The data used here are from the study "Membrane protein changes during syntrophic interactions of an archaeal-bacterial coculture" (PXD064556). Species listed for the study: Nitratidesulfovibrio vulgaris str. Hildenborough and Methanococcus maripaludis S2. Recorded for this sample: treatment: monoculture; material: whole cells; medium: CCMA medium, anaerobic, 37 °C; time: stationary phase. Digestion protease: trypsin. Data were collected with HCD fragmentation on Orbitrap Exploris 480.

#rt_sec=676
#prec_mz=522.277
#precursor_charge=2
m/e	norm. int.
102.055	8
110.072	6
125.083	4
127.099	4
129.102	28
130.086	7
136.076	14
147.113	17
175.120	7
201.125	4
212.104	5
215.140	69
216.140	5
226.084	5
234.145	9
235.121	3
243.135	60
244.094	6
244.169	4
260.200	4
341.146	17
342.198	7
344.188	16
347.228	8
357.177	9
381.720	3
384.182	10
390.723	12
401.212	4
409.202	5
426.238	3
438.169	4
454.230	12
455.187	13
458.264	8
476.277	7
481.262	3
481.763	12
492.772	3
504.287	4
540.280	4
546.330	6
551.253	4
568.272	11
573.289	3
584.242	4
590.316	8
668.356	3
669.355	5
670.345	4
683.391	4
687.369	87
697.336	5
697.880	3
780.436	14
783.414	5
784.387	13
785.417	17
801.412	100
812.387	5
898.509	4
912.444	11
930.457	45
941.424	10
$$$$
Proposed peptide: IENPNEISK
Estimated confidence: 99%
Mods: none
Monoisotopic mass: 1042.5295 Da
Matched intensity: 76%
Bond coverage: 8 of 8
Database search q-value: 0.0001
Residues whose order the peaks leave open: none
Labelled peaks:
mz,ion
102.055,E immonium
129.102,y1-H2O
130.086,y1-NH3
147.113,y1
201.125,int(IS)
212.104,int(NP)
215.140,a2
226.084,int(EN-H2O)
234.145,y2
243.135,b2
244.094,int(EN)
341.146,int(ENP)
344.188,y6 2+
347.228,y3
357.177,b3
401.212,y7 2+
426.238,a4
454.230,b4
455.187,int(ENPN)
458.264,y4-H2O
476.277,y4
540.280,a5
551.253,b5-NH3
568.272,b5
573.289,y5-NH3
590.316,y5
669.355,y6-H2O
670.345,y6-NH3
687.369,y6
784.387,y7-NH3
801.412,y7
912.444,y8-H2O
930.457,y8